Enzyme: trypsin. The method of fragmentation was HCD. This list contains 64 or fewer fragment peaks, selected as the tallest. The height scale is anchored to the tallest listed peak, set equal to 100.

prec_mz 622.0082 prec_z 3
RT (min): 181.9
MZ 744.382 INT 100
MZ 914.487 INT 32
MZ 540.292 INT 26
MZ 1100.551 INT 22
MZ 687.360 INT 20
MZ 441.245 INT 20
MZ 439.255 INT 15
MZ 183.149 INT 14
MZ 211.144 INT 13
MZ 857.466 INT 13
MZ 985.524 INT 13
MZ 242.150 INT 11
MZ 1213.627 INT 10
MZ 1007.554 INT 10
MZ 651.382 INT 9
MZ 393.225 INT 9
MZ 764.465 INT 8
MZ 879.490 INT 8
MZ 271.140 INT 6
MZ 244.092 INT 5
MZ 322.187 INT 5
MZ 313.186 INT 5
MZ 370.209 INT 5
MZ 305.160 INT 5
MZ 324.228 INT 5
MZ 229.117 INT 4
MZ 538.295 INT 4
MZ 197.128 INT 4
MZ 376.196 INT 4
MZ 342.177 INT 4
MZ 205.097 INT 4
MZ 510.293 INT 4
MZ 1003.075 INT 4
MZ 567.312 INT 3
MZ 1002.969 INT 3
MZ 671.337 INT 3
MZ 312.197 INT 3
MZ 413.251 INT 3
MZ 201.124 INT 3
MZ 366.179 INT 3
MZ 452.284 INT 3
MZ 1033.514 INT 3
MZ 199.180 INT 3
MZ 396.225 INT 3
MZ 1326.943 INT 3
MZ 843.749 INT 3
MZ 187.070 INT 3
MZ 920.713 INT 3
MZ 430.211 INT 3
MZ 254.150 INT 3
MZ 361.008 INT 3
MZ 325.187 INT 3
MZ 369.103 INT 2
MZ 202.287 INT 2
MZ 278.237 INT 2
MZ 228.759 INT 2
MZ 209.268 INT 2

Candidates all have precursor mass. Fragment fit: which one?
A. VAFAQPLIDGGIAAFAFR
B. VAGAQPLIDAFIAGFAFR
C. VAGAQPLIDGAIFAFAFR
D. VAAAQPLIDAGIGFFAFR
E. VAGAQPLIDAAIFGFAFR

Choice D (VAAAQPLIDAGIGFFAFR).

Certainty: 99%
Peak identities:
m/z 744.382: y6
m/z 914.487: y8
m/z 540.292: y4
m/z 1100.551: y10
m/z 687.360: y5
m/z 441.245: b5
m/z 439.255: PLID internal
m/z 183.149: PL-CO internal
m/z 211.144: PL internal
m/z 857.466: y7
m/z 985.524: y9
m/z 242.150: b3
m/z 1213.627: y11
m/z 1007.554: b11
m/z 651.382: b7
m/z 393.225: y3
m/z 764.465: b8
m/z 879.490: b9
m/z 271.140: AAQ internal
m/z 244.092: DAG internal
m/z 322.187: y2
m/z 313.186: b4
m/z 305.160: y2-NH3
m/z 324.228: PLI internal
m/z 229.117: ID internal
m/z 538.295: b6
m/z 376.196: y3-NH3
m/z 342.177: AAAQ internal
m/z 205.097: GF internal
m/z 510.293: PLIDA internal
m/z 567.312: PLIDAG internal
m/z 413.251: a5
m/z 201.124: ID-CO internal
m/z 366.179: FFA internal
m/z 452.284: QPLI internal
m/z 187.070: DA internal